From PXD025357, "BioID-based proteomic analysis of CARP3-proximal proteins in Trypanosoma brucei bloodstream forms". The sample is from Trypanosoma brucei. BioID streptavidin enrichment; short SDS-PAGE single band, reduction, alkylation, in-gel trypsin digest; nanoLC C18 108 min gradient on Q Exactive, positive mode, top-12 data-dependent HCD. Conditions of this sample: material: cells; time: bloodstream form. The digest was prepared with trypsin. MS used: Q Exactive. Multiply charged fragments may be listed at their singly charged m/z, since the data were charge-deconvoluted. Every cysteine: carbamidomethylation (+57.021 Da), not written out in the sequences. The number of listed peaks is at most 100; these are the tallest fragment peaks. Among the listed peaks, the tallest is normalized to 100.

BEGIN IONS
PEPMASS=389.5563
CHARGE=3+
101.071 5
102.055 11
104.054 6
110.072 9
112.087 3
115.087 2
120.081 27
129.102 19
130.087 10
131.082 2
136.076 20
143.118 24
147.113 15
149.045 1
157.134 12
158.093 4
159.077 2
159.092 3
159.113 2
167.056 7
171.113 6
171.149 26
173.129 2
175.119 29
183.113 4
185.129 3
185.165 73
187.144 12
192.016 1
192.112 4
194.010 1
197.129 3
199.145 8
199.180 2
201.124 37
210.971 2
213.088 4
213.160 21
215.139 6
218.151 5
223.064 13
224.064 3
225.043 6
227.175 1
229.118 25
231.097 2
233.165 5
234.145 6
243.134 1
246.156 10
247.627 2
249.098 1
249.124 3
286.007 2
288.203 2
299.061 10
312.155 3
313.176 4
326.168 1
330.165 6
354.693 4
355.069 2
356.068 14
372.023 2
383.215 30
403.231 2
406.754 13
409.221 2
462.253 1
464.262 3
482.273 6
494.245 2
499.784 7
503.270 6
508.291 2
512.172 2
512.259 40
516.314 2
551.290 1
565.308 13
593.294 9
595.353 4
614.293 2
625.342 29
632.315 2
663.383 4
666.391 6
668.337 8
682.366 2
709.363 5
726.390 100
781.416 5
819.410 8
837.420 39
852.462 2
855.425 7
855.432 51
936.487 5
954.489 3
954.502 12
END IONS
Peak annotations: 102.055 (Imm-E); 110.072 (Imm-H); 112.087 (Imm-R-NH3); 158.093 (y1-NH3); 171.149 (VV-CO internal); 175.119 (y1); 185.165 (a2); 187.144 (TL-CO internal); 192.112 (y3++); 197.129 (TL-H2O internal); 199.145 (VV internal); 201.124 (VE-CO internal); 213.088 (ET-H2O internal); 213.160 (b2); 215.139 (TL internal); 229.118 (VE internal); 231.097 (ET internal); 243.134 (LE internal); 246.156 (y2); 247.627 (y4-H2O++); 312.155 (VET-H2O internal); 313.176 (y5++); 330.165 (VET internal); 354.693 (y6-H2O++); 383.215 (y3); 494.245 (y4-H2O); 512.259 (y4); 625.342 (y5); 709.363 (y6-NH3); 726.390 (y6); 837.420 (y7-H2O); 855.432 (y7); 936.487 (y8-H2O); 954.502 (y8)
Best candidate: IVVETLEHAR (99%)
PTMs: none
Theoretical neutral mass: 1165.6455 Da
Precursor mass error: +1.3 ppm
Matched intensity: 62%
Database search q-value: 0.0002
Protein match: Major vault protein, putative (Tb10.70.5840, Q38C44)
Residues: 542-551
Protein's organism: Trypanosoma brucei
Observed mass: 1165.647 Da
Residues whose order the peaks leave open: I1-V2